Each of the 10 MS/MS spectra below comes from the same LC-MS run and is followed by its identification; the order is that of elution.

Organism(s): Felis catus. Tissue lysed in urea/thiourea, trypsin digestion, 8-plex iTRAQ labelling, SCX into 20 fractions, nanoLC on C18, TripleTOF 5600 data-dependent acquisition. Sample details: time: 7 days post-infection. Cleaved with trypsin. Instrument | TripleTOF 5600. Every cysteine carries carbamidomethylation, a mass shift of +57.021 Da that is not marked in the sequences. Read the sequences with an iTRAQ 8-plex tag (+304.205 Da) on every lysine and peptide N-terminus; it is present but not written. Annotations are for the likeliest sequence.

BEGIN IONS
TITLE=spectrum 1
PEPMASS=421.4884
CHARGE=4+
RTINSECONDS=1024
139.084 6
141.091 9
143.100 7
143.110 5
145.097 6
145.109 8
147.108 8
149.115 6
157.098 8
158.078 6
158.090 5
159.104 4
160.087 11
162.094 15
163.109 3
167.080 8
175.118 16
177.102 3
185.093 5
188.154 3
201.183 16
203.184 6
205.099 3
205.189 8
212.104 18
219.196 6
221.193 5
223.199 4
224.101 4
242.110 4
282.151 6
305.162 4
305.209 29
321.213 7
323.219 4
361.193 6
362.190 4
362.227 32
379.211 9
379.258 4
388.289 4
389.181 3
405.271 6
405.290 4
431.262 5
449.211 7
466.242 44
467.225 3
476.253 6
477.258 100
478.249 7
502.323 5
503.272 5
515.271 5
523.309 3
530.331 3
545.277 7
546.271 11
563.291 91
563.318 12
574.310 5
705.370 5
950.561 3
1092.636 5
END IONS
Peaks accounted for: y1 +R 175.118; y3 +GF 379.211; y4 +S 466.242; y5 +P 563.291; y5^2 282.151; b1 +G 362.227; b2 +D 477.258; b3 +P 574.310; y1-NH3 158.090; y2-NH3 305.162; y4-NH3 449.211; y5-H2O 545.277; y5-NH3 546.271; internal PS-H2O 167.080; internal PS 185.093; internal PN 212.104; internal PSG-H2O 224.101; internal PSG 242.110; internal PSGF 389.181; cleaved tag 305.209
Candidates, best first: {"GDPNKPSGFR": "99%"}
Monoisotopic mass: 1681.9361 Da
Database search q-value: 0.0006
Source protein: PDZ and LIM domain 1 (PDLIM1, A0ABI7XWP8)
Observed mass: 1681.924 Da
Residues the ladder does not order: N4-K5, G8-F9

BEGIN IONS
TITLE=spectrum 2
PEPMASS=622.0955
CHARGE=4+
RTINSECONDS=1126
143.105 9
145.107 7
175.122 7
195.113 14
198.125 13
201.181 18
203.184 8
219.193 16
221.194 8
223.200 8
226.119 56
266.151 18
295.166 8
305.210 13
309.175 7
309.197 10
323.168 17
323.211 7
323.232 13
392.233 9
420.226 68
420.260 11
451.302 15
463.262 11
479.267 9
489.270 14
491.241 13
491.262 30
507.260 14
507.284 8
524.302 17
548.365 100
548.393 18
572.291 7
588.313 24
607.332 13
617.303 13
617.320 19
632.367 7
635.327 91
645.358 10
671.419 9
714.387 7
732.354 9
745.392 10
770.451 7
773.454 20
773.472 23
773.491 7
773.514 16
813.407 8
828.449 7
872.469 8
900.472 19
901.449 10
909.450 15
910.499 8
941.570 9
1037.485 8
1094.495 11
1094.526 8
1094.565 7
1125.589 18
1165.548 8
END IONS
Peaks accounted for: y2 +PK 548.365; y4 +PQ 773.491; y6 +PA 941.570; y9^2 +PPQ 632.367; b3 +DSQ 635.327; b6 +PPA 900.472; b8 +PQ 1125.589; b2-H2O 489.270; b3-H2O 617.320; a3 607.332; internal PPA 266.151; internal QPP 323.168; internal PQPP 420.226; internal PPAPQ 491.262; internal PPAPQP 588.313; cleaved tag 305.210
Candidates, best first: {"DSQPPAPQPPPQPAPQPK": "90%"}
Monoisotopic mass: 2484.3586 Da
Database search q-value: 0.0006
Source protein: Cyclin K (CCNK, A0ABI7XH77)
Observed mass: 2484.353 Da
Residues the ladder does not order: D1-Q3, P4-A6, P7-Q8, P10-Q12, P13-A14, P15-Q16, P17-K18

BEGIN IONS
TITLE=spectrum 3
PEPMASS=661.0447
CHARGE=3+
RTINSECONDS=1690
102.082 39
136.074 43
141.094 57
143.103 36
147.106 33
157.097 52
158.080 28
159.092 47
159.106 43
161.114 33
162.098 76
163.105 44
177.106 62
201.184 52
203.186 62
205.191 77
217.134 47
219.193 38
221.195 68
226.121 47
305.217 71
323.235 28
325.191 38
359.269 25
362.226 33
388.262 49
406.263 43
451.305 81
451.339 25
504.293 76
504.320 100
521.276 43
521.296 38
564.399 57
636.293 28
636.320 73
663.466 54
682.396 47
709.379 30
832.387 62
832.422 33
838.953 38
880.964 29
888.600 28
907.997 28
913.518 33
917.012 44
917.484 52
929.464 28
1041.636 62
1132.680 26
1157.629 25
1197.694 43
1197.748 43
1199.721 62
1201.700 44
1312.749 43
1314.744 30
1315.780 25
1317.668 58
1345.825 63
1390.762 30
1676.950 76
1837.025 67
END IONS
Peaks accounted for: y2 +IK 564.399; y3 +V 663.466; y5 +PQ 888.600; y9 1345.825; b1 +T 406.263; b2 +D 521.296; b3 +D 636.320; b10^2 709.379; b5-NH3 832.422; b6-NH3 929.464
Candidates, best first: {"TDDGRPFPQVIK": "90%"}
Monoisotopic mass: 1980.1254 Da
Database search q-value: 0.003
Source protein: Fructose-bisphosphate aldolase (ALDOA, A0ABI7ZTN8)
Observed mass: 1980.112 Da
Residues the ladder does not order: G4-F7, P8-Q9, I11-K12

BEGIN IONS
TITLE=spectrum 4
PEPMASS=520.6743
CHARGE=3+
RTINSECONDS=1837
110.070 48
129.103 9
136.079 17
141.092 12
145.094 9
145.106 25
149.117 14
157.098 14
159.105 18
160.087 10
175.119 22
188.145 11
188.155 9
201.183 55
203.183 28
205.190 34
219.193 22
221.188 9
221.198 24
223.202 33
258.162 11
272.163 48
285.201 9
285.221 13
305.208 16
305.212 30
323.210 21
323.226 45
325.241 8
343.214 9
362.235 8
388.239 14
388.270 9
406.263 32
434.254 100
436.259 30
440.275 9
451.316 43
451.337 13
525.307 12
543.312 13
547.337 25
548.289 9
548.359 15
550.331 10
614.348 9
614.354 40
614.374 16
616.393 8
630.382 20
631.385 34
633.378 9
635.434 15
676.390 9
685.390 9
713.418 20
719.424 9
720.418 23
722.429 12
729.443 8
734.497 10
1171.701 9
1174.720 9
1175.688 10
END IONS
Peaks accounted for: y1 +K 451.316; y3 +AL 635.434; y4 +V 734.497; b1 +T 406.263; b2 +H 543.312; b2^2 272.163; b3 +A 614.354; b4 +V 713.418; b2-H2O 525.307; H immonium 110.070; cleaved tag 305.212
Candidates, best first: {"THAVLVALK": "99%"}
Monoisotopic mass: 1559.0020 Da
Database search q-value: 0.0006
Source protein: Proteasome subunit alpha type-1 (PSMA1, A0ABI7YPY2)
Observed mass: 1559.001 Da
Residues the ladder does not order: A7-L8

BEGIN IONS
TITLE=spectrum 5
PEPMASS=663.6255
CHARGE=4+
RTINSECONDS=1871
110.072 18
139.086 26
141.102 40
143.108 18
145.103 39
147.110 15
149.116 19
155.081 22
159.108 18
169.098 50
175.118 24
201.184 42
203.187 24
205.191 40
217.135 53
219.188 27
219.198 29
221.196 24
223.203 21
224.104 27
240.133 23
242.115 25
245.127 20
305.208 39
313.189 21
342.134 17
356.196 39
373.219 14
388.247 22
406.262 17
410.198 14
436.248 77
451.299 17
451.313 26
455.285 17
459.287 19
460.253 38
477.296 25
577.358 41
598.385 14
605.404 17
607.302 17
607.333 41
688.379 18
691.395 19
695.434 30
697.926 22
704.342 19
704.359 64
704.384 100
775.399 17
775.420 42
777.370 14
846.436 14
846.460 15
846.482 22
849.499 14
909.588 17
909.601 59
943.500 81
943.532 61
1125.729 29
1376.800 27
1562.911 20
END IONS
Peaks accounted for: y1 +R 175.118; y3 +PT 373.219; y4 +S 460.253; y6 +PF 704.384; y7 +A 775.420; y8 +A 846.436; y9 +P 943.500; b1 +T 406.262; b2 +A 477.296; b3 +K 909.601; b5^2 +PF 577.358; b8^2 +PGS 697.926; y3-NH3 356.196; b2-H2O 459.287; b8-H2O 1376.800; b10-H2O 1562.911; b11-NH3^2 846.482; internal PGS-H2O 224.104; internal PAA 240.133; internal PGS 242.115
Candidates, best first: {"TAKPFPGSVSQPAAPFSPTR": "99%"}
Monoisotopic mass: 2650.4692 Da
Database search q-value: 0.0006
Source protein: PDZ domain-containing protein (SYNPO2, A0ABI7XM53)
Observed mass: 2650.473 Da
Residues the ladder does not order: P4-F5, P6-S8, V9-Q11, P15-F16, P18-T19

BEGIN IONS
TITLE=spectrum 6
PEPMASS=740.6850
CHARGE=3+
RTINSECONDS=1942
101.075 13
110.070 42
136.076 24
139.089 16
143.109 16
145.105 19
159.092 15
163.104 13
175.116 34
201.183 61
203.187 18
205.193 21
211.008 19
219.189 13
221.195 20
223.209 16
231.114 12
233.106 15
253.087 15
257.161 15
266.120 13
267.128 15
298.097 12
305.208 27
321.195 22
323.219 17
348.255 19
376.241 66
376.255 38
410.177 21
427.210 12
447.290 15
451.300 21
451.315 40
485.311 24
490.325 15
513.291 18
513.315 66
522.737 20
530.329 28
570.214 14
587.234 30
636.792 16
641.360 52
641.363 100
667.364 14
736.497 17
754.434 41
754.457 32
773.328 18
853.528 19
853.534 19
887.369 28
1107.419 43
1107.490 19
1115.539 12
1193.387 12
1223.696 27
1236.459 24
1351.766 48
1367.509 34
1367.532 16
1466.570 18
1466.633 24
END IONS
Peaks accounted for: y1 +R 175.116; y3 +HD 427.210; y4 +C 587.234; y5 +W 773.328; y6 +N 887.369; y10 1367.532; y11 +V 1466.570; b1 +A 376.255; b2 +H 513.315; b2^2 257.161; b3 +Q 641.363; b3^2 321.195; b4 +L 754.457; b5 +V 853.528; b9^2 667.364; y3-NH3 410.177; y4-NH3 570.214; a1 348.255; a2 485.311; H immonium 110.070; Y immonium 136.076; W immonium 159.092
Candidates, best first: {"AHQLVMEGYNWCHDR": "99%"}
Monoisotopic mass: 2219.0307 Da
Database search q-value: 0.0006
Observed mass: 2219.033 Da
Residues the ladder does not order: M6-Y9, H13-D14

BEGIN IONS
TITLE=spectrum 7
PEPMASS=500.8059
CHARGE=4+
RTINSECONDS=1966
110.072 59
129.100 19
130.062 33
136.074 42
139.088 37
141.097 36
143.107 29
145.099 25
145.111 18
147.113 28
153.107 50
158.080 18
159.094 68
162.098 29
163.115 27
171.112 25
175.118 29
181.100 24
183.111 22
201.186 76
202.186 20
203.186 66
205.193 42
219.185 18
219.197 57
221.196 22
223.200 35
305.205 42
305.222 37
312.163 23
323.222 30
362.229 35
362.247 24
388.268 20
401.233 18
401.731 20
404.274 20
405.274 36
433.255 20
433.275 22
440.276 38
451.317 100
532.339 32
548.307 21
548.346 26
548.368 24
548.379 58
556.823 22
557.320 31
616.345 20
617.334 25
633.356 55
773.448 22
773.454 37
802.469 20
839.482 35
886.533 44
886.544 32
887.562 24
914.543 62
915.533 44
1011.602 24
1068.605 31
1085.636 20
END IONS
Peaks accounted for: y1 +K 451.317; y2 +P 548.368; b1 +G 362.229; b3 +RD 633.356; b5^2 +PA 401.233; b6 +L 914.543; b7 +P 1011.602; b8^2 +T 556.823; b3-NH3 616.345; b8-NH3^2 548.307; a6 886.544
Candidates, best first: {"GRDPALPTLLNPK": "99%"}
Monoisotopic mass: 1999.2040 Da
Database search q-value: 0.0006
Source protein: Mannosyl-oligosaccharide glucosidase (MOGS, A0ABI7Y258)
Observed mass: 1999.194 Da
Residues the ladder does not order: R2-D3, P4-A5, L9-N11

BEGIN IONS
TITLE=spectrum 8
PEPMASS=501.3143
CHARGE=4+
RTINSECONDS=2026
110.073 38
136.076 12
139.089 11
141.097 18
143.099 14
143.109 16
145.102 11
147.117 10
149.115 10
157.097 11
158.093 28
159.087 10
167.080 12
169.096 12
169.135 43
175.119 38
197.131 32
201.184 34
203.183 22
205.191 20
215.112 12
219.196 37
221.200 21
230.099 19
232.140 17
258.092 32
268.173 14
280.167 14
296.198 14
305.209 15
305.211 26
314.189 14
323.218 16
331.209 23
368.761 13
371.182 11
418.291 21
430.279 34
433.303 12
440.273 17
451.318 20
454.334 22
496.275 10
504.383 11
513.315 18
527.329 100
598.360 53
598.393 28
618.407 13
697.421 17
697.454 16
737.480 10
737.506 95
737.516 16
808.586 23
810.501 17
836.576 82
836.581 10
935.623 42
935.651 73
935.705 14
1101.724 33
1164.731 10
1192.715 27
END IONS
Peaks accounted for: y1 +R 175.119; y2 +G 232.140; y3 +V 331.209; y4 +V 430.279; y5 +P 527.329; y6 +A 598.360; b1 +K 737.516; b2 +V 836.581; b3 +V 935.651; y1-NH3 158.093; y2-NH3 215.112; a2 808.586; internal VVP 296.198; cleaved tag 305.211
Candidates, best first: {"KVVPCLVAPVVGR": "99%"}
Monoisotopic mass: 2001.2382 Da
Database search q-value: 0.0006
Source protein: Calponin-homology (CH) domain-containing protein (FLNB, A0ABI7YC43)
Observed mass: 2001.228 Da
Residues the ladder does not order: P4-V7

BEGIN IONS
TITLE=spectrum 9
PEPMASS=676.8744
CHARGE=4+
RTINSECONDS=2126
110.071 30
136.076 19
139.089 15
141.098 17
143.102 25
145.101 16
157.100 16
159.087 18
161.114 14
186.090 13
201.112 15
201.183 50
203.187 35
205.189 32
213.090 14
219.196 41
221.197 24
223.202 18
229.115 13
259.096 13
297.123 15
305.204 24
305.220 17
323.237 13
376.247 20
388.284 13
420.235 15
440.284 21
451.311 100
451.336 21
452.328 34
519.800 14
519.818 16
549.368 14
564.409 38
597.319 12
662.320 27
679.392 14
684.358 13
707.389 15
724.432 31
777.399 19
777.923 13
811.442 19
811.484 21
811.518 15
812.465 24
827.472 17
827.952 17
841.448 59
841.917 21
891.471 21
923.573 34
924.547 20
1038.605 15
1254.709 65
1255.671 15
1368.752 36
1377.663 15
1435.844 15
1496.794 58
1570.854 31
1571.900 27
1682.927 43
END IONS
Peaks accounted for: y1 +K 451.311; y2 +L 564.409; y3 +C 724.432; y5 +IS 924.547; y13^2 891.471; b1 +A 376.247; b3 +KD 923.573; b4 +D 1038.605; b4^2 519.800; b8 1496.794; b10^2 +GQ 841.448
Candidates, best first: {"AKDDSELEGQVISCLK": "99%"}
Monoisotopic mass: 2703.4881 Da
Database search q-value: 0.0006
Source protein: Golgi apparatus protein 1 (GLG1, A0ABI7W0W0)
Observed mass: 2703.468 Da
Residues the ladder does not order: K2-D3, S5-E8, G9-Q10, I12-S13

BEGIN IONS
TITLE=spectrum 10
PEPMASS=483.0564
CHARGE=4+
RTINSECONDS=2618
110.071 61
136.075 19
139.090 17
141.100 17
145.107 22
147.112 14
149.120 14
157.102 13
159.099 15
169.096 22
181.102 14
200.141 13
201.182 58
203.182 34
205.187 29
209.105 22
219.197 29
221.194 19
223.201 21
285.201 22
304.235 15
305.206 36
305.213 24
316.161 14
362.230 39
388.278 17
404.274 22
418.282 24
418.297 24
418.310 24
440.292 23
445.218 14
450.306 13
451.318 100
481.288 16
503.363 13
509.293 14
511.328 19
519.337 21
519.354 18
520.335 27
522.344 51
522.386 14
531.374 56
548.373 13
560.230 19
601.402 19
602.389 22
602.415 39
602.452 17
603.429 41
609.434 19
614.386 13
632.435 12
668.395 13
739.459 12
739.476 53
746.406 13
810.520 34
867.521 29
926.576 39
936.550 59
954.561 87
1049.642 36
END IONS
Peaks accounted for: y1 +K 451.318; b1 +L 418.297; b2 +I 531.374; b3 +A 602.415; b4 +H 739.476; b5 +A 810.520; b6 +G 867.521; b7 +S 954.561; b7-H2O 936.550; b8-H2O 1049.642; a7 926.576; H immonium 110.071; cleaved tag 305.213
Candidates, best first: {"LIAHAGSLLNLAK": "99%"}
Monoisotopic mass: 1928.2032 Da
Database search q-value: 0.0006
Source protein: Nop domain-containing protein (NOP58, A0ABI7ZJD9)
Observed mass: 1928.196 Da
Residues the ladder does not order: L8-A12